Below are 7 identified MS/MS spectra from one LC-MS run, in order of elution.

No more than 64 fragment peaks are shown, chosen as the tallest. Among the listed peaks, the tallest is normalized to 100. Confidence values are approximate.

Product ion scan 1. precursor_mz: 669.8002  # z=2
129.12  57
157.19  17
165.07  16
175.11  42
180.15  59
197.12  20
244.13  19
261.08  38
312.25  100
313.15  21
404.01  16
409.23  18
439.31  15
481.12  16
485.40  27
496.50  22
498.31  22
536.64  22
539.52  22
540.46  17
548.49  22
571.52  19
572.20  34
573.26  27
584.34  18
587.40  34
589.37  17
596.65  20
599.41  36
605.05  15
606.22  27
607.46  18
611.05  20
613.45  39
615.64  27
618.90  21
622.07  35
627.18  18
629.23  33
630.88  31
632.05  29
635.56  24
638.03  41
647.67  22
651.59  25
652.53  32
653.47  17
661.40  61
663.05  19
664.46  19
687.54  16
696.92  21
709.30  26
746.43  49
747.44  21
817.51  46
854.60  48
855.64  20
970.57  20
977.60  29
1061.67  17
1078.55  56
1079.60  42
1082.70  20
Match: IM(+15.99)TC(+57.02)AFTADHR [0.99]
Mods: oxidation on M2 and carbamidomethylation on C4
Calculated monoisotopic mass: 1337.5856 Da
Explained peaks:
129.12  57 (unknown)
157.19  17 (y1-H2O)
165.07  16 (unknown)
175.11  42 (y1)
180.15  59 (unknown)
197.12  20 (unknown)
244.13  19 (unknown)
261.08  38 (b2)
312.25  100 (y2)
313.15  21 (unknown)
404.01  16 (unknown)
409.23  18 (y3-H2O or y7^2+)
439.31  15 (unknown)
481.12  16 (unknown)
485.40  27 (unknown)
496.50  22 (unknown)
498.31  22 (y4)
536.64  22 (unknown)
539.52  22 (unknown)
540.46  17 (unknown)
548.49  22 (unknown)
571.52  19 (unknown)
572.20  34 (unknown)
573.26  27 (unknown)
584.34  18 (unknown)
587.40  34 (unknown)
589.37  17 (unknown)
596.65  20 (unknown)
599.41  36 (y5)
605.05  15 (unknown)
606.22  27 (unknown)
607.46  18 (unknown)
611.05  20 (unknown)
613.45  39 (y10^2+)
615.64  27 (unknown)
618.90  21 (unknown)
622.07  35 (unknown)
627.18  18 (unknown)
629.23  33 (unknown)
630.88  31 (unknown)
632.05  29 (unknown)
635.56  24 (unknown)
638.03  41 (unknown)
647.67  22 (unknown)
651.59  25 (unknown)
652.53  32 (unknown)
653.47  17 (unknown)
661.40  61 (unknown)
663.05  19 (unknown)
664.46  19 (unknown)
687.54  16 (unknown)
696.92  21 (unknown)
709.30  26 (unknown)
746.43  49 (y6)
747.44  21 (y6 M+1)
817.51  46 (y7)
854.60  48 (unknown)
855.64  20 (unknown)
970.57  20 (unknown)
977.60  29 (y8)
1061.67  17 (unknown)
1078.55  56 (y9)
1079.60  42 (y9 M+1)
1082.70  20 (unknown)

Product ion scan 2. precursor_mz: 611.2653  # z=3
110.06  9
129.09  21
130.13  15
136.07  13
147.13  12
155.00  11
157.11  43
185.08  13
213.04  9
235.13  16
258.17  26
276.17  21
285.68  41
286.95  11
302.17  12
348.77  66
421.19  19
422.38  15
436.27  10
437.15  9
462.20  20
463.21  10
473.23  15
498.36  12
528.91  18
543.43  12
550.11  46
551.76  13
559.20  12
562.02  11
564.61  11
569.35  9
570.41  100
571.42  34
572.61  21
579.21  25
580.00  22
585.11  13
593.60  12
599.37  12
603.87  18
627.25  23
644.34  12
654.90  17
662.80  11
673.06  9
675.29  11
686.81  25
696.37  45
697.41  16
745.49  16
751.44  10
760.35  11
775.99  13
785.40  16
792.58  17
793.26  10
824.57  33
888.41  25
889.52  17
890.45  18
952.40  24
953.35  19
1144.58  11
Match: AIPGM(+15.99)YNEEDPHADEK [0.90]
Mods: oxidation on M5
Calculated monoisotopic mass: 1830.7730 Da
Explained peaks:
110.06  9 (imm(H))
129.09  21 (y1-H2O)
130.13  15 (unknown)
136.07  13 (imm(Y))
147.13  12 (y1)
155.00  11 (unknown)
157.11  43 (a2)
185.08  13 (b2)
213.04  9 (unknown)
235.13  16 (unknown)
258.17  26 (y2-H2O)
276.17  21 (y2)
285.68  41 (unknown)
286.95  11 (unknown)
302.17  12 (unknown)
348.77  66 (y6^2+)
421.19  19 (unknown)
422.38  15 (unknown)
436.27  10 (unknown)
437.15  9 (unknown)
462.20  20 (y4)
463.21  10 (unknown)
473.23  15 (unknown)
498.36  12 (unknown)
528.91  18 (unknown)
543.43  12 (unknown)
550.11  46 (y14^3+)
551.76  13 (unknown)
559.20  12 (unknown)
562.02  11 (unknown)
564.61  11 (unknown)
569.35  9 (unknown)
570.41  100 (unknown)
571.42  34 (unknown)
572.61  21 (unknown)
579.21  25 (unknown)
580.00  22 (unknown)
585.11  13 (unknown)
593.60  12 (unknown)
599.37  12 (y5)
603.87  18 (unknown)
627.25  23 (unknown)
644.34  12 (unknown)
654.90  17 (unknown)
662.80  11 (unknown)
673.06  9 (unknown)
675.29  11 (unknown)
686.81  25 (unknown)
696.37  45 (y6)
697.41  16 (y6 M+1)
745.49  16 (unknown)
751.44  10 (unknown)
760.35  11 (unknown)
775.99  13 (y13^2+)
785.40  16 (unknown)
792.58  17 (unknown)
793.26  10 (unknown)
824.57  33 (y14^2+)
888.41  25 (unknown)
889.52  17 (unknown)
890.45  18 (unknown)
952.40  24 (unknown)
953.35  19 (unknown)
1144.58  11 (unknown)

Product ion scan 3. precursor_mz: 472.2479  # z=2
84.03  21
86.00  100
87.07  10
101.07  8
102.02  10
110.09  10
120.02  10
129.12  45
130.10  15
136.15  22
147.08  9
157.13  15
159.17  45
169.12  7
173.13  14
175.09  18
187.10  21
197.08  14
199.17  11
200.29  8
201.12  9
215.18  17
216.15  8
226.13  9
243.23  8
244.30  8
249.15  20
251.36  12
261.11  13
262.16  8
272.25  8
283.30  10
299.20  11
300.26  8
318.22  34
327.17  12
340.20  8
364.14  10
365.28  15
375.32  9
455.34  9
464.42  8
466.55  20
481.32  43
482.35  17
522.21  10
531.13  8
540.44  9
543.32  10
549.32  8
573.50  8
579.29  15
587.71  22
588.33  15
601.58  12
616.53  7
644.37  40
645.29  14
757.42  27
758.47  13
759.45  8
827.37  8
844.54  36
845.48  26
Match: VSLYYGNK [0.99]
Mods: none
Calculated monoisotopic mass: 942.4811 Da
Explained peaks:
84.03  21 (unknown)
86.00  100 (imm(L/I))
87.07  10 (unknown)
101.07  8 (unknown)
102.02  10 (unknown)
110.09  10 (unknown)
120.02  10 (unknown)
129.12  45 (y1-H2O)
130.10  15 (unknown)
136.15  22 (imm(Y))
147.08  9 (y1)
157.13  15 (unknown)
159.17  45 (a2)
169.12  7 (b2-H2O)
173.13  14 (unknown)
175.09  18 (unknown)
187.10  21 (b2)
197.08  14 (unknown)
199.17  11 (unknown)
200.29  8 (unknown)
201.12  9 (unknown)
215.18  17 (unknown)
216.15  8 (unknown)
226.13  9 (unknown)
243.23  8 (y2-H2O)
244.30  8 (y2-NH3)
249.15  20 (unknown)
251.36  12 (unknown)
261.11  13 (y2)
262.16  8 (unknown)
272.25  8 (a3)
283.30  10 (unknown)
299.20  11 (unknown)
300.26  8 (unknown)
318.22  34 (y3)
327.17  12 (unknown)
340.20  8 (unknown)
364.14  10 (unknown)
365.28  15 (unknown)
375.32  9 (unknown)
455.34  9 (unknown)
464.42  8 (unknown)
466.55  20 (unknown)
481.32  43 (y4)
482.35  17 (y4 M+1)
522.21  10 (unknown)
531.13  8 (unknown)
540.44  9 (unknown)
543.32  10 (unknown)
549.32  8 (unknown)
573.50  8 (unknown)
579.29  15 (unknown)
587.71  22 (unknown)
588.33  15 (unknown)
601.58  12 (unknown)
616.53  7 (unknown)
644.37  40 (y5)
645.29  14 (y5 M+1)
757.42  27 (y6)
758.47  13 (y6 M+1)
759.45  8 (unknown)
827.37  8 (y7-NH3)
844.54  36 (y7)
845.48  26 (unknown)

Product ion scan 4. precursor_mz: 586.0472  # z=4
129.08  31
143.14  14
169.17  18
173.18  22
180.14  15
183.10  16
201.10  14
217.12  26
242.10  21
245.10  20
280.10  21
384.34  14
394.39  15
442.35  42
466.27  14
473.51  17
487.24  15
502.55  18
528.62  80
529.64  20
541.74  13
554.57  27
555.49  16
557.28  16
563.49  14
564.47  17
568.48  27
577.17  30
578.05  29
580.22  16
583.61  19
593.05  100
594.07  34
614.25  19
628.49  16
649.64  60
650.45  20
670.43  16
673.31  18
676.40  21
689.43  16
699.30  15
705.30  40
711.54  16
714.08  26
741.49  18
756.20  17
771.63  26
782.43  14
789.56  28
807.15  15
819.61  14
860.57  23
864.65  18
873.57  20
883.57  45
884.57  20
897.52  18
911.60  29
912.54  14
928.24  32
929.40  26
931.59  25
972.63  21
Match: EATGKLEADELESERGPAVSPR [0.99]
Mods: none
Calculated monoisotopic mass: 2340.1557 Da
Explained peaks:
129.08  31 (unknown)
143.14  14 (unknown)
169.17  18 (unknown)
173.18  22 (a2)
180.14  15 (y3^2+ or b4^2+)
183.10  16 (b2-H2O)
201.10  14 (b2)
217.12  26 (unknown)
242.10  21 (unknown)
245.10  20 (unknown)
280.10  21 (unknown)
384.34  14 (unknown)
394.39  15 (unknown)
442.35  42 (unknown)
466.27  14 (unknown)
473.51  17 (unknown)
487.24  15 (b5)
502.55  18 (unknown)
528.62  80 (y10^2+)
529.64  20 (unknown)
541.74  13 (unknown)
554.57  27 (unknown)
555.49  16 (unknown)
557.28  16 (unknown)
563.49  14 (unknown)
564.47  17 (unknown)
568.48  27 (unknown)
577.17  30 (unknown)
578.05  29 (unknown)
580.22  16 (unknown)
583.61  19 (unknown)
593.05  100 (y11^2+)
594.07  34 (unknown)
614.25  19 (unknown)
628.49  16 (unknown)
649.64  60 (y12^2+)
650.45  20 (unknown)
670.43  16 (unknown)
673.31  18 (unknown)
676.40  21 (unknown)
689.43  16 (unknown)
699.30  15 (unknown)
705.30  40 (unknown)
711.54  16 (unknown)
714.08  26 (y13^2+)
741.49  18 (unknown)
756.20  17 (unknown)
771.63  26 (y14^2+)
782.43  14 (b8-H2O)
789.56  28 (unknown)
807.15  15 (y15^2+)
819.61  14 (unknown)
860.57  23 (unknown)
864.65  18 (unknown)
873.57  20 (unknown)
883.57  45 (unknown)
884.57  20 (unknown)
897.52  18 (b9-H2O)
911.60  29 (unknown)
912.54  14 (unknown)
928.24  32 (y17^2+)
929.40  26 (unknown)
931.59  25 (unknown)
972.63  21 (unknown)

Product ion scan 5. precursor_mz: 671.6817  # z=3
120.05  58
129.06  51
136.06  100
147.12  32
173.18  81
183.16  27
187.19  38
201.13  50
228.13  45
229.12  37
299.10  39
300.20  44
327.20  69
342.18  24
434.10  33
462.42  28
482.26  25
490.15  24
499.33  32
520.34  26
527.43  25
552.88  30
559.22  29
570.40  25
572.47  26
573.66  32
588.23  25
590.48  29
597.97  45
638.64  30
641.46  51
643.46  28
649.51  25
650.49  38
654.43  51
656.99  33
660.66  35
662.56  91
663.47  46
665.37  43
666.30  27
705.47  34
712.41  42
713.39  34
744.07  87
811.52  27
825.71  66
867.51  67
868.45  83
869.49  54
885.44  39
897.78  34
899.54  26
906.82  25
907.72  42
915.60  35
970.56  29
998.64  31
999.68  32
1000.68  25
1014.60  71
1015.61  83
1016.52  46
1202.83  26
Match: ERPGPFGGSLFGVAAASHQK [0.99]
Mods: none
Calculated monoisotopic mass: 2012.0228 Da
Explained peaks:
120.05  58 (imm(F))
129.06  51 (unknown)
136.06  100 (unknown)
147.12  32 (y1)
173.18  81 (unknown)
183.16  27 (b3-H2O^2+)
187.19  38 (unknown)
201.13  50 (unknown)
228.13  45 (unknown)
229.12  37 (unknown)
299.10  39 (unknown)
300.20  44 (unknown)
327.20  69 (unknown)
342.18  24 (unknown)
434.10  33 (unknown)
462.42  28 (unknown)
482.26  25 (y4-NH3)
490.15  24 (unknown)
499.33  32 (y4)
520.34  26 (b5-NH3)
527.43  25 (unknown)
552.88  30 (unknown)
559.22  29 (unknown)
570.40  25 (y5)
572.47  26 (unknown)
573.66  32 (b11^2+)
588.23  25 (unknown)
590.48  29 (unknown)
597.97  45 (unknown)
638.64  30 (unknown)
641.46  51 (y6)
643.46  28 (unknown)
649.51  25 (unknown)
650.49  38 (unknown)
654.43  51 (unknown)
656.99  33 (unknown)
660.66  35 (unknown)
662.56  91 (unknown)
663.47  46 (unknown)
665.37  43 (y14^2+)
666.30  27 (unknown)
705.47  34 (unknown)
712.41  42 (y7)
713.39  34 (unknown)
744.07  87 (unknown)
811.52  27 (y8)
825.71  66 (unknown)
867.51  67 (unknown)
868.45  83 (y9)
869.49  54 (y9 M+1)
885.44  39 (b9)
897.78  34 (unknown)
899.54  26 (unknown)
906.82  25 (unknown)
907.72  42 (unknown)
915.60  35 (unknown)
970.56  29 (a10)
998.64  31 (unknown)
999.68  32 (unknown)
1000.68  25 (unknown)
1014.60  71 (unknown)
1015.61  83 (y10)
1016.52  46 (y10 M+1)
1202.83  26 (unknown)

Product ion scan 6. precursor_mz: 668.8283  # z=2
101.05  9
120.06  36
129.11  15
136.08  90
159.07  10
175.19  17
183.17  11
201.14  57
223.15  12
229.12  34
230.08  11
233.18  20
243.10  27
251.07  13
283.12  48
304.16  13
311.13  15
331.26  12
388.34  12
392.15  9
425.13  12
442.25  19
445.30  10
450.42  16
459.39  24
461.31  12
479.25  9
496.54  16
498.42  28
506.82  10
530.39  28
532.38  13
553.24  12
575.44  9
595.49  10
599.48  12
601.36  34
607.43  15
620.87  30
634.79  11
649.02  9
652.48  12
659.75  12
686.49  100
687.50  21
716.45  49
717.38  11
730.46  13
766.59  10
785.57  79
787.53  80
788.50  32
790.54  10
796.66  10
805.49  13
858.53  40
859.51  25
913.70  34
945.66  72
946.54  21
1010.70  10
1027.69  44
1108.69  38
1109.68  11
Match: DIYSAADAAAAAAR [0.99]
Mods: none
Calculated monoisotopic mass: 1335.6419 Da
Explained peaks:
101.05  9 (unknown)
120.06  36 (unknown)
129.11  15 (unknown)
136.08  90 (imm(Y))
159.07  10 (unknown)
175.19  17 (y1)
183.17  11 (unknown)
201.14  57 (a2)
223.15  12 (unknown)
229.12  34 (b2)
230.08  11 (unknown)
233.18  20 (unknown)
243.10  27 (unknown)
251.07  13 (unknown)
283.12  48 (unknown)
304.16  13 (unknown)
311.13  15 (unknown)
331.26  12 (unknown)
388.34  12 (y4)
392.15  9 (b3)
425.13  12 (unknown)
442.25  19 (y5-NH3)
445.30  10 (unknown)
450.42  16 (unknown)
459.39  24 (y5)
461.31  12 (b4-H2O)
479.25  9 (b4)
496.54  16 (unknown)
498.42  28 (unknown)
506.82  10 (unknown)
530.39  28 (y6)
532.38  13 (b5-H2O)
553.24  12 (unknown)
575.44  9 (unknown)
595.49  10 (unknown)
599.48  12 (unknown)
601.36  34 (y7)
607.43  15 (unknown)
620.87  30 (unknown)
634.79  11 (unknown)
649.02  9 (unknown)
652.48  12 (unknown)
659.75  12 (prec-H2O^2+)
686.49  100 (unknown)
687.50  21 (unknown)
716.45  49 (y8)
717.38  11 (y8 M+1)
730.46  13 (unknown)
766.59  10 (unknown)
785.57  79 (unknown)
787.53  80 (y9)
788.50  32 (y9 M+1)
790.54  10 (unknown)
796.66  10 (unknown)
805.49  13 (unknown)
858.53  40 (y10)
859.51  25 (y10 M+1)
913.70  34 (unknown)
945.66  72 (y11)
946.54  21 (y11 M+1)
1010.70  10 (unknown)
1027.69  44 (unknown)
1108.69  38 (y12)
1109.68  11 (y12 M+1)

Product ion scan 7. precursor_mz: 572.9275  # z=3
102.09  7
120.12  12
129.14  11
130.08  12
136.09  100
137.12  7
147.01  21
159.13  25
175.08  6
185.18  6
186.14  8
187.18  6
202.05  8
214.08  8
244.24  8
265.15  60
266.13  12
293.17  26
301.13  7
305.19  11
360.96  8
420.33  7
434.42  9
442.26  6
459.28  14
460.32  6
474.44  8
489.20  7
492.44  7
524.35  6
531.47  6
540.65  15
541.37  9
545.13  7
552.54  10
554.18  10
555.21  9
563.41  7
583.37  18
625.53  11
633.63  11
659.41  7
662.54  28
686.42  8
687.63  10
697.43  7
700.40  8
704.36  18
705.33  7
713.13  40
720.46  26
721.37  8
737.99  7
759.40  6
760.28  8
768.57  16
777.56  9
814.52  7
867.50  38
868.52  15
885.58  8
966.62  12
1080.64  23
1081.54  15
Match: YETGWNVFHYDSAK [0.99]
Mods: none
Calculated monoisotopic mass: 1715.7580 Da
Explained peaks:
102.09  7 (unknown)
120.12  12 (imm(F))
129.14  11 (y1-H2O)
130.08  12 (y1-NH3)
136.09  100 (imm(Y))
137.12  7 (unknown)
147.01  21 (unknown)
159.13  25 (imm(W))
175.08  6 (unknown)
185.18  6 (unknown)
186.14  8 (unknown)
187.18  6 (unknown)
202.05  8 (unknown)
214.08  8 (unknown)
244.24  8 (unknown)
265.15  60 (a2)
266.13  12 (unknown)
293.17  26 (b2)
301.13  7 (unknown)
305.19  11 (y3)
360.96  8 (y6^2+ or y9^3+)
420.33  7 (y4)
434.42  9 (y7^2+)
442.26  6 (unknown)
459.28  14 (unknown)
460.32  6 (unknown)
474.44  8 (unknown)
489.20  7 (unknown)
492.44  7 (unknown)
524.35  6 (unknown)
531.47  6 (unknown)
540.65  15 (y9^2+)
541.37  9 (unknown)
545.13  7 (unknown)
552.54  10 (unknown)
554.18  10 (unknown)
555.21  9 (unknown)
563.41  7 (unknown)
583.37  18 (y5)
625.53  11 (unknown)
633.63  11 (unknown)
659.41  7 (unknown)
662.54  28 (y11^2+)
686.42  8 (unknown)
687.63  10 (unknown)
697.43  7 (unknown)
700.40  8 (unknown)
704.36  18 (unknown)
705.33  7 (unknown)
713.13  40 (y12^2+)
720.46  26 (y6)
721.37  8 (y6 M+1)
737.99  7 (unknown)
759.40  6 (unknown)
760.28  8 (unknown)
768.57  16 (y13-H2O^2+)
777.56  9 (unknown)
814.52  7 (unknown)
867.50  38 (y7)
868.52  15 (y7 M+1)
885.58  8 (unknown)
966.62  12 (y8)
1080.64  23 (y9)
1081.54  15 (y9 M+1)

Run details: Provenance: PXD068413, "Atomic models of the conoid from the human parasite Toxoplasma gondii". Taxonomy: Toxoplasma gondii. Digestion enzyme: trypsin. Instrument = Orbitrap Eclipse. MS2 resolution: low (0.5 m/z tolerance).